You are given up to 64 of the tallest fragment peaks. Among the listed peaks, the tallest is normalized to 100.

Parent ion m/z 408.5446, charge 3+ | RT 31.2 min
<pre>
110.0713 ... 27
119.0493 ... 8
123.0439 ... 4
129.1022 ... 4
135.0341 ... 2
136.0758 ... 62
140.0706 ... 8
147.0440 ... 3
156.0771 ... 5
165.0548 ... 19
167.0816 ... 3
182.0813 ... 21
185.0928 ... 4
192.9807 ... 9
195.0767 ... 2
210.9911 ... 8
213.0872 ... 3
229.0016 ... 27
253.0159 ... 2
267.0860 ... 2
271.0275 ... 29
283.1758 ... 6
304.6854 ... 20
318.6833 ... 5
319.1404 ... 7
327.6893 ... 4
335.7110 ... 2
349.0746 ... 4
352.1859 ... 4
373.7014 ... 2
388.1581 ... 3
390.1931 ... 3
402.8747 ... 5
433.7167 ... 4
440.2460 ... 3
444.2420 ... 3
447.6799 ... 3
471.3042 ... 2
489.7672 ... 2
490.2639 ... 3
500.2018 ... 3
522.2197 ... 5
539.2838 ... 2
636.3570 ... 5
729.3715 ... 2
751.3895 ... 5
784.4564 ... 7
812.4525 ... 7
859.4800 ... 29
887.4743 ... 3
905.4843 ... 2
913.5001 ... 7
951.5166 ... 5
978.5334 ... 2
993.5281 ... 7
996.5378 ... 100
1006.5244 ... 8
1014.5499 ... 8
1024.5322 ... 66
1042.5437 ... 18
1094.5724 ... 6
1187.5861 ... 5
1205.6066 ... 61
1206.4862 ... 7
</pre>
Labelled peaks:
- y1 +Y, 182.0813
- y2 +H, 319.1404
- y5 +RYL, 751.3895
- y6++ +K, 440.2460
- y7 +N, 993.5281
- y8 +T, 1094.5724
- b7, 905.4843
- b8 +H, 1042.5437
- b2-H2O, 213.0872
- b7-H2O, 887.4743
- b7-H2O++, 444.2420
- b8-H2O, 1024.5322
- a8, 1014.5499
- imm(H), 110.0713
- imm(Y), 136.0758
Proposed peptide: ETNKRYLHY
How sure: 99%
Modified residues: none
Calculated monoisotopic mass: 1222.6095 Da
Mass error: +2.0 ppm
Matched intensity: 34%
Backbone bonds with an ion: 6 of 8
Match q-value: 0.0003
Source protein: Intraflagellar transport protein 80 homolog (IFT80, Q9P2H3)
Species: Homo sapiens
Observed mass: 1222.612 Da
Order not fixed by the main ion series: R5-L7

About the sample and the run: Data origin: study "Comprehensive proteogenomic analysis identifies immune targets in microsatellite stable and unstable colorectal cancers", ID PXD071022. The biological material was derived from Homo sapiens. Sample details: material: primary tumor tissue (large intestine); clinical group: colorectal adenocarcinoma; extract: HLA class I peptides (W6/32 immunoprecipitation). No digest: the peptides were measured without adding a protease. What were the spectra measured on? Orbitrap Ascend.